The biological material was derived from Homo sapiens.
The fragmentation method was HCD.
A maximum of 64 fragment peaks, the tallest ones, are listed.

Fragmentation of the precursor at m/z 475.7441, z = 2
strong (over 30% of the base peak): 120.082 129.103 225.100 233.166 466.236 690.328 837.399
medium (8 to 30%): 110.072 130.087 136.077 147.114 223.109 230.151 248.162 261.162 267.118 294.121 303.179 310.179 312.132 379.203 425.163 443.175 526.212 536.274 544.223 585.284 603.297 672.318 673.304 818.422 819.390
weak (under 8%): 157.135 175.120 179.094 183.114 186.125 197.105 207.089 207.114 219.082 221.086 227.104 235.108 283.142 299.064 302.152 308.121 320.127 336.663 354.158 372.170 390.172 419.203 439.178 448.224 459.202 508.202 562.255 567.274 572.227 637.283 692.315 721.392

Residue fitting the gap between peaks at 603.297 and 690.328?
The residue mass of serine (S) is 87.032, which matches the gap of 87.031.

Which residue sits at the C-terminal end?
Lysine [K].

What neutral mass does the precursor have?
Subtract 1.00728 from the m/z and multiply the result by 2: 949.474 Da.

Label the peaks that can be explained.
* 110.072 = imm(H)
* 120.082 = imm(F)
* 129.103 = y(1)-18
* 130.087 = y(1)-17
* 147.114 = y(1)
* 197.105 = int SH-28
* 207.089 = int SH-18
* 207.114 = int FS-28
* 219.082 = int SM
* 225.100 = int SH
* 230.151 = y(2)-18
* 233.166 = a(2)
* 235.108 = int FS
* 248.162 = y(2)
* 261.162 = b(2)
* 294.121 = int SHS-18
* 302.152 = y(5)^2
* 312.132 = int SHS
* 336.663 = y(6)-18^2
* 354.158 = int FSH-18
* 372.170 = int FSH
* 379.203 = y(3)
* 419.203 = y(7)^2
* 443.175 = int SHSM
* 448.224 = y(4)-18
* 459.202 = int FSHS
* 466.236 = y(4)
* 585.284 = y(5)-18
* 603.297 = y(5)
* 672.318 = y(6)-18
* 673.304 = y(6)-17
* 690.328 = y(6)
* 819.390 = y(7)-18
* 837.399 = y(7)

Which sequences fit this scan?
IFSHSMTK
Confidence in the match: almost certain, 99%
Close rivals: none